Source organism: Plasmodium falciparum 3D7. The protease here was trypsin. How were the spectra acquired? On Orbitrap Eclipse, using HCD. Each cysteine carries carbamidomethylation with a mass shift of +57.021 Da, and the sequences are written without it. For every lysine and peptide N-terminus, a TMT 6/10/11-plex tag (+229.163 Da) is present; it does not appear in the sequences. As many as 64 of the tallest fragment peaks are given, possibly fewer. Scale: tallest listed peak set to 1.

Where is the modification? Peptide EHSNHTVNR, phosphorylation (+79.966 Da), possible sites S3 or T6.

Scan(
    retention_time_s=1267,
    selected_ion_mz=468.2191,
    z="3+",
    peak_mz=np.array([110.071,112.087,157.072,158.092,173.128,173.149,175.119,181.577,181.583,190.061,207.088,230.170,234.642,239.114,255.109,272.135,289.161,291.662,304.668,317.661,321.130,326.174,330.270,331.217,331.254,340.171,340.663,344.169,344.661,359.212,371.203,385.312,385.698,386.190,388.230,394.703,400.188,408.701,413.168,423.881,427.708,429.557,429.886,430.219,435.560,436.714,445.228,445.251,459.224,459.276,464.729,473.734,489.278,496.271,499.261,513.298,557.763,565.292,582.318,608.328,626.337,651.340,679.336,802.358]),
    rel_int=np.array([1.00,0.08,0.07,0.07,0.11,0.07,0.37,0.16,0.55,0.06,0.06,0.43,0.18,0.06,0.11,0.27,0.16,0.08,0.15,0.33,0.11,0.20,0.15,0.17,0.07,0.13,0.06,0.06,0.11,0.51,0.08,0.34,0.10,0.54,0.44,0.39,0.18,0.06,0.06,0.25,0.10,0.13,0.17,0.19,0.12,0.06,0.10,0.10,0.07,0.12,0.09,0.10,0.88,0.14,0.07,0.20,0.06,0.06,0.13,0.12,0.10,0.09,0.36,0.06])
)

EHS[+79.9663]NHTVNR, modified at S3. Modification at S3 explains y4 at 489.278 and y5 at 626.337; modification at T6 does not.

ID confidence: 99%
Fragment ions:
* 110.071 = Imm-H
* 112.087 = Imm-R-NH3
* 158.092 = y1-NH3
* 175.119 = y1
* 230.170 = intact tag
* 239.114 = HT internal
* 272.135 = y2-NH3
* 289.161 = y2
* 304.668 = y5-H2O++
* 331.217 = a1
* 340.171 = b4-H3PO4++
* 359.212 = b1
* 371.203 = y3-NH3
* 388.230 = y3
* 408.701 = b5-H3PO4++
* 435.560 = precursor-H3PO4+++
* 459.224 = b6-H3PO4++
* 473.734 = y8-H3PO4++
* 489.278 = y4
* 496.271 = b2
* 565.292 = b3-H3PO4
* 608.328 = y5-H2O
* 626.337 = y5
* 679.336 = b4-H3PO4